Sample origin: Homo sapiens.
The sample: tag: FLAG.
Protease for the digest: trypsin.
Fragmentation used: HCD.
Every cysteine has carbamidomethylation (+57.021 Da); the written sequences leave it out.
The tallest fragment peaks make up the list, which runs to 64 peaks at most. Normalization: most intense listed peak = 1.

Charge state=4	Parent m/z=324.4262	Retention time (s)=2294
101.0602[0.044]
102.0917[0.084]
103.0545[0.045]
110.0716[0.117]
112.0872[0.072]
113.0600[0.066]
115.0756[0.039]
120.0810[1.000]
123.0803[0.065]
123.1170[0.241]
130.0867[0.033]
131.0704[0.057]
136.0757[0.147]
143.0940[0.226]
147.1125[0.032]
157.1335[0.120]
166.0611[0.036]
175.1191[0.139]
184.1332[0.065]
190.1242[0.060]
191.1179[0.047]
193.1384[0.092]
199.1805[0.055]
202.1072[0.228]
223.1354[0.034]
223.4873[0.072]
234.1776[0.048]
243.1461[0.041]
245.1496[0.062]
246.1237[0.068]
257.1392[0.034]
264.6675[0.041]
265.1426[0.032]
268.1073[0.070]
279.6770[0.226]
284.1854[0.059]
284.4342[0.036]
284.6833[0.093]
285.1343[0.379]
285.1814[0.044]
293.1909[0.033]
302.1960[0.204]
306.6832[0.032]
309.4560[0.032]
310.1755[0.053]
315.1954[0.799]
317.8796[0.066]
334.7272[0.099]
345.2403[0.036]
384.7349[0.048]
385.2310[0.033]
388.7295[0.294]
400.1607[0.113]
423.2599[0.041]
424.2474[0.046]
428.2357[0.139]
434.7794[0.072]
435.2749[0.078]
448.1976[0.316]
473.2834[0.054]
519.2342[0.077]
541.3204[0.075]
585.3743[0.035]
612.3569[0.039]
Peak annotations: 175.1191 = y1 +R, 223.1354 = y3^2 +NR, 279.6770 = y4^2 +L, 315.1954 = y5^2 +A, 388.7295 = y6^2 +F, 424.2474 = y7^2 +A, 285.1343 = b2 +FH, 448.1976 = b3 +Y, 519.2342 = b4 +A, 428.2357 = y3-NH3, 541.3204 = y4-NH3, 612.3569 = y5-NH3, 306.6832 = y5-NH3^2, 257.1392 = a2, 110.0716 = imm. H, 112.0872 = imm. R-NH3, 120.0810 = imm. F, 136.0757 = imm. Y
Call: FHYAFALNRR
Certainty: confident
Mods: none
Calculated mass: 1293.6731 Da
Intensity explained: 55%
Bonds covered: 7 of 9